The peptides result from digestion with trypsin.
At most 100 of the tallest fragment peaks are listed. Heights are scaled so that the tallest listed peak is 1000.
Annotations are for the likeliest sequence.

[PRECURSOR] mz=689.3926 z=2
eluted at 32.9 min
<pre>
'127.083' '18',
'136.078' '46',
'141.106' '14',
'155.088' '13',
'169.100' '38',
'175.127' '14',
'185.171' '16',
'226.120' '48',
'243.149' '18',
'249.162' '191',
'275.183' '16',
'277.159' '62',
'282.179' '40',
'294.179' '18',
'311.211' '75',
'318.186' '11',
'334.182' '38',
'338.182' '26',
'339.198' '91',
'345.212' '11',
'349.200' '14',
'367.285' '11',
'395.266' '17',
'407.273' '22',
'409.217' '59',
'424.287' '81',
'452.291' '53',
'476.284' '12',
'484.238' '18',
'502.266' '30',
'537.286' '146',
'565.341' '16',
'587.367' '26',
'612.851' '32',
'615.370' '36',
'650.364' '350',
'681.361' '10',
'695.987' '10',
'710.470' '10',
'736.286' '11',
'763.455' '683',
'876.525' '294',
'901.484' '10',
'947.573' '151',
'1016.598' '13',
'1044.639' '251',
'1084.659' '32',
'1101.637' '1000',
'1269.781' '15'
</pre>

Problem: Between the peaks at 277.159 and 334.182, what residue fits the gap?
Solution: The gap comes to 57.023. The residue that fits is glycine (G), residue mass 57.021.

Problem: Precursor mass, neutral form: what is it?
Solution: The calculation (m/z − 1.00728) × 2 returns 1376.771 Da.

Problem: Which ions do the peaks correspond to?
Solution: imm. Y 136.078, int. PA-CO 141.106, int. PA 169.100, y1 175.127, int. GPA 226.120, a2 249.162, b2 277.159, int. PAI 282.179, b3 334.182, y2 338.182, int. PAIL 395.266, y3 409.217, b5-H2O 484.238, b5 502.266, y4 537.286, a6 587.367, b6 615.370, y5 650.364, y6 763.455, y7 876.525, y8 947.573, y9 1044.639, y10-NH3 1084.659, y10 1101.637

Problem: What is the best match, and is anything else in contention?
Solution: YLGPAILLQAYR (prob. 0.99)

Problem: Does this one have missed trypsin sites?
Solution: None present.